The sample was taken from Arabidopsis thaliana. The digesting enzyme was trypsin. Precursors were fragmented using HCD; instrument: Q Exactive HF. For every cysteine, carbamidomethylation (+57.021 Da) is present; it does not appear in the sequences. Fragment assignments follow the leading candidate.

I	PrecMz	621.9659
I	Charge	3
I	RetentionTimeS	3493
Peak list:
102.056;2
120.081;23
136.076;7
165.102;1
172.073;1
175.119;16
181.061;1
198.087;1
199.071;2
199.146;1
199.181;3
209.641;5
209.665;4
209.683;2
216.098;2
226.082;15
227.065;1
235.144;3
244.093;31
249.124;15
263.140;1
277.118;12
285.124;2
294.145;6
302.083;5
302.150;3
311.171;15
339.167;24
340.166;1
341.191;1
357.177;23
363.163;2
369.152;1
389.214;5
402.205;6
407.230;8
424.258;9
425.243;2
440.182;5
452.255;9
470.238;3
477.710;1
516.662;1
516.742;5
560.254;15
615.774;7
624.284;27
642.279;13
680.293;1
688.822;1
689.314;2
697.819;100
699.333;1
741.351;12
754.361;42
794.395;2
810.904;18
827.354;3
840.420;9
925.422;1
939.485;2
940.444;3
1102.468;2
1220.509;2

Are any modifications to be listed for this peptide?
No, none.

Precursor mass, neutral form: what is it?
1862.876 Da, calculated as (m/z − 1.00728) × 3.

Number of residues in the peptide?
Number of residues: 16.

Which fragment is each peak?
175.119 is y1; 389.214 is y3; 402.205 is y6^2+; 516.742 is y9^2+; 560.254 is y10^2+; 624.284 is y11^2+; 697.819 is y12^2+; 754.361 is y13^2+; 810.904 is y14^2+; 244.093 is b2; 357.177 is b3; 1102.468 is y10-NH3; 615.774 is y11-NH3^2+; 226.082 is b2-H2O; 227.065 is b2-NH3; 339.167 is b3-H2O; 452.255 is b4-H2O; 102.056 is a1; 216.098 is a2; 363.163 is int. FQS; 120.081 is immonium F

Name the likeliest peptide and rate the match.
ENLIFQSGGDREEVDR (confident, 99%)
Likely co-fragmented peptide: FEYVNGSQVVVGDEHGK [z=3] - 277.118 is b2; 341.191 is y3; 440.182 is b3; 470.238 is y4; 741.351 is y7; 840.420 is y8; 939.485 is y9